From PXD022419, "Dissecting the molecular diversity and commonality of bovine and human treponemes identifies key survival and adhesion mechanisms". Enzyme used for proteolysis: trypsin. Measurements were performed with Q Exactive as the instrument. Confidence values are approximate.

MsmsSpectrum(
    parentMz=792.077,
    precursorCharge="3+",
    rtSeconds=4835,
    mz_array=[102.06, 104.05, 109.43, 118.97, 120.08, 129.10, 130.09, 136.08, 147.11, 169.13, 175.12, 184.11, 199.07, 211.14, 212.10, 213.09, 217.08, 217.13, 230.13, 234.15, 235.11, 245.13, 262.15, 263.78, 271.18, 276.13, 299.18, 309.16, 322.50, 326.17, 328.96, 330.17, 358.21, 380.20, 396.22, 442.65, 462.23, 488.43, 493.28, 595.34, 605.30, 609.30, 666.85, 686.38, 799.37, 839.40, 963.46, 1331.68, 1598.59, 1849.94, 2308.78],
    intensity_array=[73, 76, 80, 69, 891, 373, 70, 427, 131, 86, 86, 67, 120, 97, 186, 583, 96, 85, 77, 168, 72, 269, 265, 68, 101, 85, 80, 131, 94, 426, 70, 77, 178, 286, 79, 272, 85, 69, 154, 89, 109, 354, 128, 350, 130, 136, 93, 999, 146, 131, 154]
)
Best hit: QFSELPDILPPNALMVFNNSK
Probability correct: 90%
Other possibilities: -
Elemental formula: C108H168N26O32S; Calculated monoisotopic mass: 2373.2039 Da; Intensity explained: 48%; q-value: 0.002; Precursor neutral mass: 2373.209 Da; Order taken from the database: Q1-F2, S3-L5, P6-L9, P10-L14, M15-V16
What each peak is: 102.06 = immonium E, 104.05 = immonium M, 120.08 = immonium F, 129.10 = y1-H2O, 130.09 = y1-NH3, 147.11 = y1, 234.15 = y2, 276.13 = b2, 309.16 = internal PPN, 326.17 = internal LPD, 380.20 = internal PPNA, 396.22 = internal PNAL, 462.23 = y4, 605.30 = b5, 609.30 = y5, 799.37 = b7-H2O, 839.40 = y7, 1331.68 = y12